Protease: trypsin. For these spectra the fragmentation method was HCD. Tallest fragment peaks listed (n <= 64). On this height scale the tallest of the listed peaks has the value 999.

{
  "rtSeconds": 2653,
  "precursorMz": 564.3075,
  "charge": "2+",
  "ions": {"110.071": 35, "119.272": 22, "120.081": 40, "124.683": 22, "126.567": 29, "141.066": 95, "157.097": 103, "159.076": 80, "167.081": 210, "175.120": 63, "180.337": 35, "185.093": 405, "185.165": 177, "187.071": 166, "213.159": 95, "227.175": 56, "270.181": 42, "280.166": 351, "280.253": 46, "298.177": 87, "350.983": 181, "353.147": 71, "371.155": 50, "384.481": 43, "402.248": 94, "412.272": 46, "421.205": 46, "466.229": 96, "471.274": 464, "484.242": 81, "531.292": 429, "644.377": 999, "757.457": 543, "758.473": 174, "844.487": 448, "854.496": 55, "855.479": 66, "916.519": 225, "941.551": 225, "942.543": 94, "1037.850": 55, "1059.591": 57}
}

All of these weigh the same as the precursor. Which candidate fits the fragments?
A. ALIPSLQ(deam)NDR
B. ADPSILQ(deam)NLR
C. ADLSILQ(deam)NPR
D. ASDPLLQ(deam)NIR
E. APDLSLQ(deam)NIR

Chosen: B (ADPSILQ(deam)NLR).

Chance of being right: 98%
Peak annotations: 175.120 -> y1; 402.248 -> y3; 531.292 -> y4; 644.377 -> y5; 757.457 -> y6; 844.487 -> y7; 941.551 -> y8; 471.274 -> y8²⁺; 187.071 -> b2; 371.155 -> b4; 484.242 -> b5; 353.147 -> b4-H2O; 466.229 -> b5-H2O; 159.076 -> a2; 157.097 -> PS-CO internal; 167.081 -> PS-H2O internal; 185.093 -> PS internal; 227.175 -> IL internal; 280.166 -> PSI-H2O internal; 298.177 -> PSI internal